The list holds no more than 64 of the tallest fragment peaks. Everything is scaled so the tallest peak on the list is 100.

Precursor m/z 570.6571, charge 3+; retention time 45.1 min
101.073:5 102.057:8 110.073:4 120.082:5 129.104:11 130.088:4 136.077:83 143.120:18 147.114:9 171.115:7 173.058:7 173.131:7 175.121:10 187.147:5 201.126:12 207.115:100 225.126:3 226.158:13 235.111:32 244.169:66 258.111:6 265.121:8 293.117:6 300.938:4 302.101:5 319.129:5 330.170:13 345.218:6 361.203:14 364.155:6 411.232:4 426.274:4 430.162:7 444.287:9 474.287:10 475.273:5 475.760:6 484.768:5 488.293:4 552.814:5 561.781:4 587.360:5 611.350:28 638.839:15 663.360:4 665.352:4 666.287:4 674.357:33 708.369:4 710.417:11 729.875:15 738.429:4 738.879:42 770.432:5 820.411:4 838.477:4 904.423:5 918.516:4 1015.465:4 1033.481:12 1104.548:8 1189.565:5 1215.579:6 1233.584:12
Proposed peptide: AVTLGNHVIM[+15.9949]APTTLR
Confidence: 90%
Other contenders: nothing close
Modifications: oxidation on M10; Molecular formula: C74H128N22O22S; Monoisotopic mass: 1708.9294 Da; Cleavages seen: 5 of 15; Neutral mass: 1708.949 Da
Peaks accounted for: imm H 110.073, a2 143.120, b2 171.115, y1 175.121, a3 244.169, y5 587.360, y12++ 663.360, y14-CH4SO++ 738.429, y14++ 770.432, y8 918.516

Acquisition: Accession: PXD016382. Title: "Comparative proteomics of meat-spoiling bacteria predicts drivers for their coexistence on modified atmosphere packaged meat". Recorded for this sample: material: bacterial cells; medium: meat simulation medium; time: exponential growth phase. Enzymatic digestion was performed using trypsin. These are HCD spectra acquired on Q Exactive HF-X.